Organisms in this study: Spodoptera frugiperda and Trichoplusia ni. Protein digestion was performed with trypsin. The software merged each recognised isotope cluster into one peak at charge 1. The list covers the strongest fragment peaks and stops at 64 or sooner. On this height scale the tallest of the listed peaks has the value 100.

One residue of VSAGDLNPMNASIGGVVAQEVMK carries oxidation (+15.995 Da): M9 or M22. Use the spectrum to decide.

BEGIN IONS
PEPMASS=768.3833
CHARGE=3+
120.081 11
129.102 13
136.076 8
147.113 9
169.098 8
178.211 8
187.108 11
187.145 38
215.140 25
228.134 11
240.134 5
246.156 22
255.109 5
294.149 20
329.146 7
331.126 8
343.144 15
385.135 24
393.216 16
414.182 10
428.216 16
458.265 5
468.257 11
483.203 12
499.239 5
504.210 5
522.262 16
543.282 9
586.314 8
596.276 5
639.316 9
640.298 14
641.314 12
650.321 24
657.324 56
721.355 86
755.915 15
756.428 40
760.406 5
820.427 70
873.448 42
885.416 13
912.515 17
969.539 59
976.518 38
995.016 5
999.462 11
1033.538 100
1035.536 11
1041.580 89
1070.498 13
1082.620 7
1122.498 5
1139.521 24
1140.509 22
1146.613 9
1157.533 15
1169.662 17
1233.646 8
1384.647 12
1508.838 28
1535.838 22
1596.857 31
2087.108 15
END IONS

Take y6 at 721.355, y7 at 820.427 and y10 at 1033.538: this evidence fits M22 and not M9. The answer is M22, corresponding to VSAGDLNPMNASIGGVVAQEVM[Oxidation]K.

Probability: 99%
Fragment ions:
147.11	y1
294.15	y2
393.22	y3
522.26	y4
650.32	y5
721.36	y6
820.43	y7
976.52	y9
1033.54	y10
1146.61	y11
1233.65	y12
187.11	b2
543.28	b6
657.32	b7
885.42	b9
999.46	b10
1070.50	b11
1157.53	b12
1384.65	b15
129.10	y1-H2O
458.27	y4-CH4SO
756.43	y7-CH4SO
912.52	y9-CH4SO
969.54	y10-CH4SO
1082.62	y11-CH4SO
1169.66	y12-CH4SO
169.10	b2-H2O
240.13	b3-H2O
639.32	b7-H2O
640.30	b7-NH3
1139.52	b12-H2O
1140.51	b12-NH3
228.13	internal-LN
329.15	internal-AQE
331.13	internal-SAGD
343.14	internal-NPM
414.18	internal-PMNA
428.22	internal-VAQE
504.21	internal-QEVM[Oxidation]